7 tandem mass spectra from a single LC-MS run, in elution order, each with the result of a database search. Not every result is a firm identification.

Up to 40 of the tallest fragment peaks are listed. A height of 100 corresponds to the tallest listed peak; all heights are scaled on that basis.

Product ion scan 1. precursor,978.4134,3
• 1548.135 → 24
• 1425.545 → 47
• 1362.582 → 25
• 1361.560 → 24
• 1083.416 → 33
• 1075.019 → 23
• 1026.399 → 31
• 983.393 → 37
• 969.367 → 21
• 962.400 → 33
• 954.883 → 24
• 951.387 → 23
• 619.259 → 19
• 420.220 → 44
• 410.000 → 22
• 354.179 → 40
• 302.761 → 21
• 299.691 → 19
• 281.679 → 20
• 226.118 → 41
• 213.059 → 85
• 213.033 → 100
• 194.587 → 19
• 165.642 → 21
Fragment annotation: {"y4+": 420.220, "y9+": 969.367, "y10+ +G": 1026.399, "y11+ +G": 1083.416, "y17+": 1425.545, "y24++": 954.883, "y25++ +G": 983.393, "y9-H2O+": 951.387, "y10-CH4SO+": 962.400, "y17-CH4SO+": 1361.560, "b16-H2O+": 1362.582, "internal AGP": 226.118}
Match: EAPQQGQGTAGPSGGGGAGGGGGGGGGTEM(ox)DGTSR (confidence 0.60)

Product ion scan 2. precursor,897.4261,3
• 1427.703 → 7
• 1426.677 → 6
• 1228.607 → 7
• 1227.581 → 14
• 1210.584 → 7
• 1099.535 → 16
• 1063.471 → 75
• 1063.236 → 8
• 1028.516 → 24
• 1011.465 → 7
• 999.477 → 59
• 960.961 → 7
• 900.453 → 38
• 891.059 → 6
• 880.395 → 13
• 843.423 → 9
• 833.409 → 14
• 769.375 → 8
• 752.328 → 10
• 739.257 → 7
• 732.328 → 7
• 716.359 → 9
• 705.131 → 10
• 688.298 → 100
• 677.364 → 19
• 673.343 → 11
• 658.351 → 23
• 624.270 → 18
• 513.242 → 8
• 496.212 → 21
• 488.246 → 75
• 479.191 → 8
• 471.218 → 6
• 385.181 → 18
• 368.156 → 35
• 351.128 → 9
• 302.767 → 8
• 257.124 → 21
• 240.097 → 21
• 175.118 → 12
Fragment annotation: {"y1+ +R": 175.118, "y4+ +PSE": 488.246, "y6+ +GL": 658.351, "y8+ +GQ": 843.423, "y9+ +G": 900.453, "y10+ +Q": 1028.516, "y11+ +A": 1099.535, "y14+ +AQQ": 1426.677, "b2+ +(pyro)-QQ": 240.097, "b3+ +Q": 368.156, "b4+ +Q": 496.212, "b5+ +Q": 624.270, "b6+ +Q": 752.328, "b7+ +Q": 880.395, "y4-NH3+": 471.218, "y7-NH3+": 769.375, "y12-NH3+": 1210.584, "y16-NH3++": 833.409, "y18-H2O++": 960.961, "b3-NH3+": 351.128, "b4-NH3+": 479.191, "internal QQ": 257.124, "internal QQQ": 385.181, "internal QQQQ": 513.242}
Match: (pyro)-QQQQQQQQQQAQQAQGGQGLPSER (confidence 0.99)

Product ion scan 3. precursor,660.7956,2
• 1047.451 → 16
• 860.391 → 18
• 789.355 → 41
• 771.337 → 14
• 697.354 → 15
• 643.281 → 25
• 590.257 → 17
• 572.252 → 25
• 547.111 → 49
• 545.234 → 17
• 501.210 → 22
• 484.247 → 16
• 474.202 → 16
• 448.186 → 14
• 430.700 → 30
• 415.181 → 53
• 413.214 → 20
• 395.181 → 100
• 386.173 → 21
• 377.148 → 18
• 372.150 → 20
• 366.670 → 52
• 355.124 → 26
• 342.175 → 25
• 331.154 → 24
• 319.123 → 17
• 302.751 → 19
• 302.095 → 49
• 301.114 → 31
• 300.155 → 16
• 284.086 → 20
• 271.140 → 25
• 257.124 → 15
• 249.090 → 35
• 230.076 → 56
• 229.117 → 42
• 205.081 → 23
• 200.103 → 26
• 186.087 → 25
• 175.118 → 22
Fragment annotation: {"y2+ +DA": 205.081, "y3+ +N": 319.123, "b2+ +M(ox)T": 249.090, "b4+ +GA": 377.148, "b5+ +A": 448.186, "b7+ +AA": 590.257, "b10+ +AAG": 789.355, "b11+ +A": 860.391, "y3-H2O+": 301.114, "y3-NH3+": 302.095, "y4-H2O+": 372.150, "b6-H2O+": 501.210, "b7-H2O+": 572.252, "b8-H2O+": 643.281, "b10-H2O+": 771.337, "internal GAA": 200.103, "internal AAN": 257.124, "internal GAAA": 271.140}
Match: M(ox)TGAAAAAAGAAANDA (confidence 0.99)

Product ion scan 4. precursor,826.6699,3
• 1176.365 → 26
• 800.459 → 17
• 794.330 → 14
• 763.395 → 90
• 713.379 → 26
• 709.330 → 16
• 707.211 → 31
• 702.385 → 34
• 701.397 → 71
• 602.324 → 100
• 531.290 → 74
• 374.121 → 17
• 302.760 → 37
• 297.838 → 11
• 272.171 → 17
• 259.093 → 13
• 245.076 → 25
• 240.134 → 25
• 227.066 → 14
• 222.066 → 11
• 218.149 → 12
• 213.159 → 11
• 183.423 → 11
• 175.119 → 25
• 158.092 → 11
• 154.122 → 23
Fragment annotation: {"y2+ +AK": 218.149, "y6+": 531.290, "y7+ +A": 602.324, "y8+ +V": 701.397, "y9+ +V": 800.459, "y14++": 709.330, "b10+": 1176.365, "internal DE-H2O": 227.066, "internal DE": 245.076, "internal EE": 259.093, "internal DEE": 374.121}
Match: ADNDEEEEEDEEDEVVAGGQAAK (confidence 0.90)

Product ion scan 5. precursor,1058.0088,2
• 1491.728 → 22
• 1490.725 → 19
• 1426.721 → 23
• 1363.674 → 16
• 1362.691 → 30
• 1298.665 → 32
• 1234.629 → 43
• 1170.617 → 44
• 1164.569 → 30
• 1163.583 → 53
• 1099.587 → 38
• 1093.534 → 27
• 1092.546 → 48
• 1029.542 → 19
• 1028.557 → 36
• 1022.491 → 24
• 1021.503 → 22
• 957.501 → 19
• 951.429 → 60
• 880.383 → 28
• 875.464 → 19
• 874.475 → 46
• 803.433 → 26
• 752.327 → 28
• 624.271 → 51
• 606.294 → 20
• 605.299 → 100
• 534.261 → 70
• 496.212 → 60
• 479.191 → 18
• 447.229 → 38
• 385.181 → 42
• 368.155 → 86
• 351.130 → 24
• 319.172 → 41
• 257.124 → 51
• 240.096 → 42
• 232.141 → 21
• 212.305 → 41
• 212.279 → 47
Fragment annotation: {"y2+ +GR": 232.141, "y3+ +S": 319.172, "y14+": 1491.728, "b2+ +(pyro)-QQ": 240.096, "b3+ +Q": 368.155, "b4+ +Q": 496.212, "b5+ +Q": 624.271, "b6+ +Q": 752.327, "b7+ +Q": 880.383, "b3-NH3+": 351.130, "b4-NH3+": 479.191, "internal QQQ": 385.181}
Match: (pyro)-QQQQQQQQQRMAAGSSSGR (confidence 0.80)

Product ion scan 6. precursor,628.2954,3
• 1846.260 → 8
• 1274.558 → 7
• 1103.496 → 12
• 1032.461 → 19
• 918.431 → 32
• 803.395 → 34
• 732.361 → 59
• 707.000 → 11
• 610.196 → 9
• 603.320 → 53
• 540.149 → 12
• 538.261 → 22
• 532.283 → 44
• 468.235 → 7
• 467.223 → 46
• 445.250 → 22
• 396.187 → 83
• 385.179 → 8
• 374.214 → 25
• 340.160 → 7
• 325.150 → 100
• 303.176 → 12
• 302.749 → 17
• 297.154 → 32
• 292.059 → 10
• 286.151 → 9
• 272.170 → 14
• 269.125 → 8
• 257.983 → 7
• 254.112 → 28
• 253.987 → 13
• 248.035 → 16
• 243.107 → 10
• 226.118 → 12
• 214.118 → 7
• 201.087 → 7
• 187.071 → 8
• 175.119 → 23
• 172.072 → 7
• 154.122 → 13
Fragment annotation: {"y1+ +R": 175.119, "y3+ +GA": 303.176, "y4+ +A": 374.214, "y5+ +A": 445.250, "y6+ +S": 532.283, "y7+ +A": 603.320, "y8+ +E": 732.361, "y9+ +A": 803.395, "y10+ +D": 918.431, "y11+ +N": 1032.461, "y12+ +A": 1103.496, "y14+ +GN": 1274.558, "b3+ +(pyro)-QAA": 254.112, "b4+ +A": 325.150, "b5+ +A": 396.187, "b6+ +A": 467.223, "b7+ +A": 538.261, "y3-NH3+": 286.151, "a3+": 226.118, "a4+": 297.154, "internal GN": 172.072, "internal DA": 187.071, "internal AE": 201.087, "internal AAA": 214.118, "internal AGN": 243.107}
Match: (pyro)-QAAAAAAAGNANDAEASAAGAR (confidence 0.99)

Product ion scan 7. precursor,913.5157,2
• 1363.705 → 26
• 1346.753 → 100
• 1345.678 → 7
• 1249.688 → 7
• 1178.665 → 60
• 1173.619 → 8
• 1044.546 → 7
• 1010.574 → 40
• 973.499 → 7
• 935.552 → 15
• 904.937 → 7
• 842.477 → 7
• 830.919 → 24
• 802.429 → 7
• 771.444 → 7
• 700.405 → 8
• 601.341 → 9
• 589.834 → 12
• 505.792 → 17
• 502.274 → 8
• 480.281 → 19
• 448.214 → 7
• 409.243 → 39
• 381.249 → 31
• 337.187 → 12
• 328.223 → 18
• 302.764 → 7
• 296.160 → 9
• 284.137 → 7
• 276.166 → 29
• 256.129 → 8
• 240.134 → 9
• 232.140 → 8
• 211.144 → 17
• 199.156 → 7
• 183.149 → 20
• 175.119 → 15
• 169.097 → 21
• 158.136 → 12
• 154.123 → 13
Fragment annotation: {"y1+ +R": 175.119, "y6+": 502.274, "y7+ +V": 601.341, "y8+ +V": 700.405, "y9+ +A": 771.444, "y10+ +A": 842.477, "y12+ +PA": 1010.574, "y12++": 505.792, "y14+ +PA": 1178.665, "y14++": 589.834, "y15+ +A": 1249.688, "y16+ +P": 1346.753, "b3+ +(pyro)-QLA": 296.160, "b4+ +L": 409.243, "b5+ +A": 480.281, "a4+": 381.249, "internal AP": 169.097, "internal APA": 240.134, "internal APAP": 337.187}
Match: (pyro)-QLALAPAPAPAAAVVGGAAAR (confidence 0.99)

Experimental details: The specimen is from Chlamydomonas reinhardtii. The study maps in vivo protease substrates of the two metacaspases (type I and type II) of the green alga Chlamydomonas reinhardtii under standard conditions and salt stress. Wild type and each metacaspase mutant were differentially labelled at protein N-termini, mixed 1:1, and N-terminal peptides enriched, giving four mixed samples (two mutants by two conditions). Conditions of this sample: material: cells; extract: N-terminal peptides enriched by strong cation exchange; mix: wild type (light label) and metacaspase mutant (heavy label). Protein digestion was performed with trypsin. Mass spectrometer Q Exactive HF, fragmentation HCD.